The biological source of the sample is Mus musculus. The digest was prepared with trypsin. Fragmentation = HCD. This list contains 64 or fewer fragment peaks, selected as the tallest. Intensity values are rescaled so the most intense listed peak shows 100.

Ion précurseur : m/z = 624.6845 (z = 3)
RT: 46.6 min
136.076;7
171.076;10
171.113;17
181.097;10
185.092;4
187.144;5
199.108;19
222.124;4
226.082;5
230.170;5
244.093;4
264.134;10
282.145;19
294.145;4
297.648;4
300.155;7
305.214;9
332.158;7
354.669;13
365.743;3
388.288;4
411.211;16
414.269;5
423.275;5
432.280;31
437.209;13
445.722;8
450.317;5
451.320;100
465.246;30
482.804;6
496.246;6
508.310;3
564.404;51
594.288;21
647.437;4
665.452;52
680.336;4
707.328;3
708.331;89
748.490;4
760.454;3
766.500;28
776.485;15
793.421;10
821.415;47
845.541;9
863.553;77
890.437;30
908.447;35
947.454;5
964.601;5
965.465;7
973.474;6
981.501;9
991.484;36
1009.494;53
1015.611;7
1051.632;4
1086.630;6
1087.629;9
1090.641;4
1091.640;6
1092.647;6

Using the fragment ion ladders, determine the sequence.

The neutral mass of the precursor (m/z 624.6845, 3+) is 1871.032 Da.

y series from the C-terminal end, starting value H2O + H+ (19.018):
y1 451.320: +432.302 = K(+304.21)
y2 564.404: +113.084 = L/I
y3 665.452: +101.048 = T
y4 766.500: +101.048 = T
y5 863.553: +97.053 = P
y6 964.601: +101.048 = T
y7 1051.632: +87.031 = S
The last y ion falls 820.41 short of MH+, which corresponds to an unresolved gap

Series: b; read from: N-terminus; start: a proton (1.007):
b1 465.246: +464.239 = C(+57.02) with the terminal +304.21
b2 594.288: +129.042 = E
b3 708.331: +114.043 = N
b4 821.415: +113.084 = L/I
b5 908.447: +87.032 = S
b6 1009.494: +101.047 = T

The peptide assignment is (tmtpro)-C(cam)ENLSTPTTLK(tmtpro), for which the calculated mass is 1871.032 Da. The steps do not tell L from I, so the letters chosen there are not shown by the ladders.

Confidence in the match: secure, 99%
Ions assigned:
- y1, 451.320
- b3, 708.331
- y5, 863.553
- b6, 1009.494
- y3, 665.452
- y2, 564.404
- b4, 821.415
- b6-H2O, 991.484
- b5, 908.447
- y5^2, 432.280
- b5-H2O, 890.437
- b1, 465.246
- y4, 766.500
- b2, 594.288
- int. TP, 199.108
- int. TPT-H2O, 282.145
- int. TP-CO, 171.113
- int. TP-H2O, 181.097
- a4, 793.421
- a6, 981.501
- y5-H2O, 845.541
- tag ion, 305.214
- int. TPT, 300.155
- y6^2, 482.804
- y5-H2O^2, 423.275
- int. EN-H2O, 226.082
- y6, 964.601
- y7, 1051.632
- y4-H2O, 748.490
- a3, 680.336
- int. EN, 244.093
- y3-H2O, 647.437